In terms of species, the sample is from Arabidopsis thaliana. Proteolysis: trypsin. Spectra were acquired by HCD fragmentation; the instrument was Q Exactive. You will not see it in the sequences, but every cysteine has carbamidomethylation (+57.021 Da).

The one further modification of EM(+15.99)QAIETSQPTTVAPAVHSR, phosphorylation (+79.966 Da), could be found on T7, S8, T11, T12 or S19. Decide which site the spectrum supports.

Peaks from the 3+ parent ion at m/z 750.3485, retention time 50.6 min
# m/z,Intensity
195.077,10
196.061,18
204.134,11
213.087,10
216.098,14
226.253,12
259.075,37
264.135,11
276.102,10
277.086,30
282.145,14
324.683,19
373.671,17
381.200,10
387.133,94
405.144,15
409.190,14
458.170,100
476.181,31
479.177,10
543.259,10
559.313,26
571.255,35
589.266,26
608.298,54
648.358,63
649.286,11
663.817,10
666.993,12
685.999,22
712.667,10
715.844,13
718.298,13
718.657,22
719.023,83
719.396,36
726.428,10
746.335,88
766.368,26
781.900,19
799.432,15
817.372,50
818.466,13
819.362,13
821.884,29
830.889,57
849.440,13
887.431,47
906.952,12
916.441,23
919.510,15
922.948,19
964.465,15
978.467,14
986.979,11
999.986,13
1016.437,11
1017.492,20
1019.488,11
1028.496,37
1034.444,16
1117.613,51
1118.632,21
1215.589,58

The modification sits at S19, so the peptide is EM(+15.99)QAIETSQPTTVAPAVHS(+79.97)R. The fragment evidence, y6 at 746.335, y7 at 817.372 and y8 at 916.441, agrees with S19 but not with T12. A fit to y6 at 746.335, y7 at 817.372 and y8 at 916.441 is obtained with S19 and not with T11. Ion evidence (y11^2+ at 608.298, y6 at 746.335 and y11 at 1215.589) fits S19, not S8.

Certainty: confident, 99%
Annotation:
ion	m/z
b2-CH4SO	213.087
int SQ	216.098
b2-H2O	259.075
int M(+15.99)Q	276.102
b2	277.086
y6-H3PO4^2+	324.683
y6^2+	373.671
y3-H3PO4	381.200
b3-H2O	387.133
b3	405.144
y7^2+	409.190
b4-H2O	458.170
b4	476.181
y3	479.177
y11-H3PO4^2+	559.313
b5-H2O	571.255
b5	589.266
y11^2+	608.298
y6-H3PO4	648.358
y5	649.286
y12-NH3^2+	663.817
y13^2+	715.844
y7-H3PO4	719.396
y6	746.335
y14^2+	766.368
y15-H3PO4^2+	781.900
y7	817.372
y8-H3PO4	818.466
b7	819.362
y15-H2O^2+	821.884
y15^2+	830.889
y16^2+	887.431
y8	916.441
y9-H3PO4	919.510
y17^2+	922.948
y18-NH3^2+	978.467
y18^2+	986.979
b9-H2O	1016.437
y9	1017.492
b9	1034.444
y11-H3PO4	1117.613
y11	1215.589